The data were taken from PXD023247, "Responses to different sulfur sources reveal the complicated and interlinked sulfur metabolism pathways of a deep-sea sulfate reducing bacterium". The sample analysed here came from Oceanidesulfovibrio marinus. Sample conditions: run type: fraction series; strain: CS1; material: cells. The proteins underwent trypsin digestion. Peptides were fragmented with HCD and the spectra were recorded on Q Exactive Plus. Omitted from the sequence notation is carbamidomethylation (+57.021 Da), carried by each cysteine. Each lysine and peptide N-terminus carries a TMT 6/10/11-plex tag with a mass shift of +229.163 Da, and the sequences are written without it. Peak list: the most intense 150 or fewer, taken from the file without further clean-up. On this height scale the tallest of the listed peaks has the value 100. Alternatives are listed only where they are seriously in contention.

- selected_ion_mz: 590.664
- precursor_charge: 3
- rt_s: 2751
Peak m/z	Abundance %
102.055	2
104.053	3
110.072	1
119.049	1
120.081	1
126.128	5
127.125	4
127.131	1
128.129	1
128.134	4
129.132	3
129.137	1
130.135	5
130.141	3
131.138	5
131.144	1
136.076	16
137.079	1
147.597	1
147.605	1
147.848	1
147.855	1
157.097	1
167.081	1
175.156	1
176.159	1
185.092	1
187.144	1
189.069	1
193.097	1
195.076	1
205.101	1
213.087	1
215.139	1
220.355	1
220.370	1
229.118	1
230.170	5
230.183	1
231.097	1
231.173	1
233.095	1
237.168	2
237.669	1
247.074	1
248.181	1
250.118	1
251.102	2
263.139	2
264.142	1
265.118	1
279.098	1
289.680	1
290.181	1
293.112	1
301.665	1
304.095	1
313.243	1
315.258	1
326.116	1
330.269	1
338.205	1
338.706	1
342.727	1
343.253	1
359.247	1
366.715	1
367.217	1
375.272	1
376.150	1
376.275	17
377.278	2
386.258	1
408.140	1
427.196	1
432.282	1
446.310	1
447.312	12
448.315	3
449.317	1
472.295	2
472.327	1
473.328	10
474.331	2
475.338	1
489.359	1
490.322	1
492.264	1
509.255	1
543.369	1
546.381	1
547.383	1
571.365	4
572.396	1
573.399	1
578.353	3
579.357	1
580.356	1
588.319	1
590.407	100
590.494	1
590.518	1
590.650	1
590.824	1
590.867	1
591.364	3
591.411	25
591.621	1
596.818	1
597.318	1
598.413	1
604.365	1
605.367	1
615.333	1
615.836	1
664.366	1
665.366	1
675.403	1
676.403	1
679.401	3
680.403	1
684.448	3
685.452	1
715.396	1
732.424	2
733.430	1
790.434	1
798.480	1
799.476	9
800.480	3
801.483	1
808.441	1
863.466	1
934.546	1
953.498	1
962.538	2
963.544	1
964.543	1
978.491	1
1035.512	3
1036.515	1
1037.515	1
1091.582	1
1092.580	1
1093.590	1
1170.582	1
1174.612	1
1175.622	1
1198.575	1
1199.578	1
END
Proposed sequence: IEVIDYETMAK, probability 0.99
Mods: only the fixed ones
Formula: C74[13C]8H134N14[15N]2O24S
Calculated mass: 1768.9687 Da
Share of listed intensity explained: 43%
Bonds covered: 10 of 10
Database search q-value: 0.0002
Source protein: Pyruvate:ferredoxin oxidoreductase (nifJ, A0ABX6NC80)
Species: Oceanidesulfovibrio marinus
Order taken from the database: none
Annotation: y(1)+ (376.275), imm. Y (136.076), y(2)+ (447.312), b(5)+ (799.476), reporter (130.135), tag ion (230.170), reporter (131.138), reporter (126.128), reporter (128.134), b(3)+ (571.365), reporter (127.125), reporter (130.141), y(3)+ (578.353), reporter (129.132), imm. M (104.053), y(4)+ (679.401), b(5)+ isotope (800.480), y(2)+ isotope (448.315), b(4)+ (684.448), y(1)+ isotope (377.278), b(2)+ (472.295), b(6)+ (962.538), imm. E (102.055), int(DY-CO) (251.102), imm. Y isotope (137.079), int(TM-CO) (205.101), int(ET-H2O) (213.087), b(7)+ (1091.582), y(3)+ isotope (579.357), int(EV) (229.118), y(4)+ isotope (680.403), b(4)+ isotope (685.452), int(YE) (293.112), b(6)+ isotope (963.544), b(1)+ (343.253), int(DY) (279.098), b(5)+ 2nd isotope (801.483), b(8)-H2O+ (1174.612), y(5)-H2O+ (790.434), b(7)+ isotope (1092.580), int(TM) (233.095), b(8)-H2O+ isotope (1175.622), y(5)+ (808.441), reporter (127.131), tag ion isotope (231.173), reporter (128.129), b(6)+ 2nd isotope (964.543), reporter (129.137), int(DYE) (408.140), a(6)+ (934.546), a(3)+ (543.369), y(3)++ (289.680), y(2)+ 2nd isotope (449.317), int(YE-CO) (265.118), a(1)+ (315.258), int(ET) (231.097), y(3)+ 2nd isotope (580.356), reporter (131.144), y(6)-H2O+ (953.498), b(7)+ 2nd isotope (1093.590), y(3)++ isotope (290.181), y(1)-NH3+ (359.247)